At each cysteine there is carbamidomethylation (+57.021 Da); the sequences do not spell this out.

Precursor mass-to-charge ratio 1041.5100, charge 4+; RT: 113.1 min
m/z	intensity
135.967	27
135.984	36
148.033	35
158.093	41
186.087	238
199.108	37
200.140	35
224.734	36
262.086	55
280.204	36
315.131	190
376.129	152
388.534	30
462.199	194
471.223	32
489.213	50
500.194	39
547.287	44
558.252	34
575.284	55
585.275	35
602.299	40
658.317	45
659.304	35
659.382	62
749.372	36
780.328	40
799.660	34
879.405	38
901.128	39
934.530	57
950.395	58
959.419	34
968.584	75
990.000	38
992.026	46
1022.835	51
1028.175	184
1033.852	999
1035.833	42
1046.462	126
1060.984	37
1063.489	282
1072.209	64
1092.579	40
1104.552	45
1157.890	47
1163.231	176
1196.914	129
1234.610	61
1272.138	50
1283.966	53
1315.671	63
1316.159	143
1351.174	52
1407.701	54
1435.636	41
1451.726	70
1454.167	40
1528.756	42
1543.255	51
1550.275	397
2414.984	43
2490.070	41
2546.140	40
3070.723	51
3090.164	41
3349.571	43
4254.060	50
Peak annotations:
659.382  y(5)+
968.584  y(8)+
1092.579  y(19)++
1272.138  y(22)++
1315.671  y(23)++
1351.174  y(24)++
901.128  y(24)+++
1451.726  y(26)++
1163.231  y(31)+++
1196.914  y(32)+++
1234.610  y(33)+++
186.087  b(2)+
315.131  b(3)+
462.199  b(4)+
575.284  b(5)+
950.395  b(8)+
1063.489  b(9)+
558.252  b(5)-NH3+
658.317  b(6)-H2O+
659.304  b(6)-NH3+
1046.462  b(9)-NH3+
158.093  a(2)+
547.287  a(5)+
376.129  TCN internal
471.223  PTSNA internal
489.213  LTCN internal
Candidate: NAEFLTCNIPTSNASNNMVTTEKVEN[Deamidated]GQEPVIKLENR
Conf.: 40%
Runners-up: NAEFLTCNIPTSNASNNMVTTEKVENGQEPVIKLENR selected as M+1 25%; NAEFLTCNIPTSNASN[Deamidated]NMVTTEKVENGQEPVIKLENR 10%; NAEFLTCNIPTSNASNN[Deamidated]MVTTEKVENGQEPVIKLENR 10%; something unlisted 15%
Neutral mass: 4162.011 Da

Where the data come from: Species of origin: Homo sapiens. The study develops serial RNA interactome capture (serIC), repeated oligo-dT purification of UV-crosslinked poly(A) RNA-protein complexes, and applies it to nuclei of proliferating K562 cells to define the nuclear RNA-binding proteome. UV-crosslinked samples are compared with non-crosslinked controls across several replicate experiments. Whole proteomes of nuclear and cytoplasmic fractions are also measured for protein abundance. The sample: strain: K562; material: nuclear fraction; extract: total protein; method: nanoLC-MS/MS Q Exactive Plus, data-dependent. The sample was digested using trypsin. Spectra were acquired by HCD fragmentation.